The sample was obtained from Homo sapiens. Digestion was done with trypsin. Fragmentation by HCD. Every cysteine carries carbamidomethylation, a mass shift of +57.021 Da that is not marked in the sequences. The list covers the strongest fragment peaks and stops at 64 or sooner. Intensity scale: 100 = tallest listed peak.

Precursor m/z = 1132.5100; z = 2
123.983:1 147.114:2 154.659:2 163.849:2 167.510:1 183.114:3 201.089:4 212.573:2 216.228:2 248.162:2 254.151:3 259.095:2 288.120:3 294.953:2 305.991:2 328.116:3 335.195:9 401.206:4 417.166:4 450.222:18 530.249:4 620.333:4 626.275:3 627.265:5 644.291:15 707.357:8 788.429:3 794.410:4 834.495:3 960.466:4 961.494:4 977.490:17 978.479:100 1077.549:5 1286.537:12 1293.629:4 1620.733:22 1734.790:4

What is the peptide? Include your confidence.
LSAEENPDDSEVPSSSGIN(deam)STK - 0.99

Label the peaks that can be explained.
147.11 [y1], 183.11 [b2-H2O], 201.09 [int(AE)], 248.16 [y2], 254.15 [b3-H2O], 259.10 [int(EE)], 288.12 [int(SAE)], 328.12 [int(PDD)], 335.20 [y3], 401.21 [b4], 417.17 [int(SAEE)], 450.22 [y4], 530.25 [b5], 620.33 [y6], 627.27 [b6-NH3], 644.29 [b6], 707.36 [y7], 960.47 [y10-H2O], 978.48 [y10], 1077.55 [y11], 1286.54 [b12], 1293.63 [y13], 1620.73 [y16], 1734.79 [y17]

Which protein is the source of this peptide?
General transcription factor 3C polypeptide 3 (GTF3C3, Q9Y5Q9), residues 42 to 63.